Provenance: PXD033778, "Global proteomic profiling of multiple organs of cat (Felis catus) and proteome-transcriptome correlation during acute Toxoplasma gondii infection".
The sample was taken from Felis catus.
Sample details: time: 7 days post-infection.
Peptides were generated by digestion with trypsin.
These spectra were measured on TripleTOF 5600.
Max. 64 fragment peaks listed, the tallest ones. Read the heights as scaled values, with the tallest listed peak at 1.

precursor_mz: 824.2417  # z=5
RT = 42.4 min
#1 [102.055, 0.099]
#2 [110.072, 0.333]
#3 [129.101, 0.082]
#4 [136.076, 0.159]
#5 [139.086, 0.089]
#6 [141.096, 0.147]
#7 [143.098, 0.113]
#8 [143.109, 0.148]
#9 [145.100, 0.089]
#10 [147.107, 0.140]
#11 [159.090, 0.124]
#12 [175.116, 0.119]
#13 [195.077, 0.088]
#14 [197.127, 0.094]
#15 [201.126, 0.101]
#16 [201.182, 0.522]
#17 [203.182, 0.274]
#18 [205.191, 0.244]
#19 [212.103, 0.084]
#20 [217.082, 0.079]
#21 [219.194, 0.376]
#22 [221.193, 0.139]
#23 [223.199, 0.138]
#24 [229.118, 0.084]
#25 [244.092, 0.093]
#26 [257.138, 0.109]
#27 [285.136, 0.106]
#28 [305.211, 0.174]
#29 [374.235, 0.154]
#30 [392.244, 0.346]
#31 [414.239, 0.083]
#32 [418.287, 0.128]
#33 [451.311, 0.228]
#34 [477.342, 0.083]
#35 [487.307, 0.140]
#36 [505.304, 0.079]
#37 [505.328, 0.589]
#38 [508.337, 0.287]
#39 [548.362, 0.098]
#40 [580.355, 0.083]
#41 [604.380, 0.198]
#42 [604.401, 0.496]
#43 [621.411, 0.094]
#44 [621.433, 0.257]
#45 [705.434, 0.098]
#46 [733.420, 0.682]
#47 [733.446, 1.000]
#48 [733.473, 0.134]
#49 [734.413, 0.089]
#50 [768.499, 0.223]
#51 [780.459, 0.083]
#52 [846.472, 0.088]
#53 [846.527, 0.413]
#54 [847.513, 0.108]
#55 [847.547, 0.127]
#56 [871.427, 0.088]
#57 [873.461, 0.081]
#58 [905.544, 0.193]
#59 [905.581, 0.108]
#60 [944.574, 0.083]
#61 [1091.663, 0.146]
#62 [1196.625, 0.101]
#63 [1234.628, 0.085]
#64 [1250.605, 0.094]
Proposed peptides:
1. [+304.2054]-SIVELVSSSLNK[+304.2054]ESNEEDTEQVWHFLGK[+304.2054] [fairly confident]
Modifications: an iTRAQ 8-plex tag on the N-terminus, an iTRAQ 8-plex tag on K12 and an iTRAQ 8-plex tag on K28
Monoisotopic mass: 4116.1783 Da
Precursor mass error: -1.5 ppm
Protein's organism: Felis catus
Annotated peaks: 451.311 (y1), 508.337 (y2), 621.433 (y3), 768.499 (y4), 905.544 (y5), 392.244 (b1), 505.328 (b2), 604.401 (b3), 733.446 (b4), 846.527 (b5), 477.342 (a2), 102.055 (immonium E), 110.072 (immonium H), 159.090 (immonium W), 305.211 (intact tag)